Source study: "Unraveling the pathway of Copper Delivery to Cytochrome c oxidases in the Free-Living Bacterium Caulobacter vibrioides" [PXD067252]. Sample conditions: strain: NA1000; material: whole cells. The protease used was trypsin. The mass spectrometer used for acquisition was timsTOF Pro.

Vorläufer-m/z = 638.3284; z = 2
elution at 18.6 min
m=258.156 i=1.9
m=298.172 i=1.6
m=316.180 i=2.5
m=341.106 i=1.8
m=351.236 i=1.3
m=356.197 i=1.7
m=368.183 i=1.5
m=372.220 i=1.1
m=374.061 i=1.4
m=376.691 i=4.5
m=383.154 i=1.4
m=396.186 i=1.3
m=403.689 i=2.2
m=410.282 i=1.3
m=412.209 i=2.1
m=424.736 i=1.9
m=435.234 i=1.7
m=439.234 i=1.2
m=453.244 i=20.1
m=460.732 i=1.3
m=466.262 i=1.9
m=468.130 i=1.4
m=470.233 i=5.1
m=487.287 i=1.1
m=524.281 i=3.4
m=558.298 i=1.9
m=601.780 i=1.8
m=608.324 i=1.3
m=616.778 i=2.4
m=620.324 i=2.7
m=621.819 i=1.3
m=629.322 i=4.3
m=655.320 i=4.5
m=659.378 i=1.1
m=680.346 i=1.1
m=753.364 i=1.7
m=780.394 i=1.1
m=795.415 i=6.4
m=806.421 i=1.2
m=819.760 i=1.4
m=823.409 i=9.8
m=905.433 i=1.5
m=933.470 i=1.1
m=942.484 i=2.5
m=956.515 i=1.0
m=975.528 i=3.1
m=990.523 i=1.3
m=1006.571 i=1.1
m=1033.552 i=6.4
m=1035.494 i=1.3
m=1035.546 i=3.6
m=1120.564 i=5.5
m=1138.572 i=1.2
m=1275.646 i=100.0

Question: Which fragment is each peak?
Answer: 356.197 -> y3+; 453.244 -> y4+; 524.281 -> y5+; 806.421 -> y8+; 258.156 -> b2+; 470.233 -> b4+; 655.320 -> b6+; 376.691 -> b7++; 823.409 -> b8+; 412.209 -> b8++; 460.732 -> b9++; 1033.552 -> b10+; 1120.564 -> b11+; 435.234 -> y4-H2O+; 403.689 -> b8-NH3++; 795.415 -> a8+; 629.322 -> precursor-H2O++; 1275.646 -> precursor+

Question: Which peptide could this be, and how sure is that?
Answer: {"RTPDANPAPLSH": 0.99}

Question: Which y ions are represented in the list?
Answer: y3, y4, y5 and y8.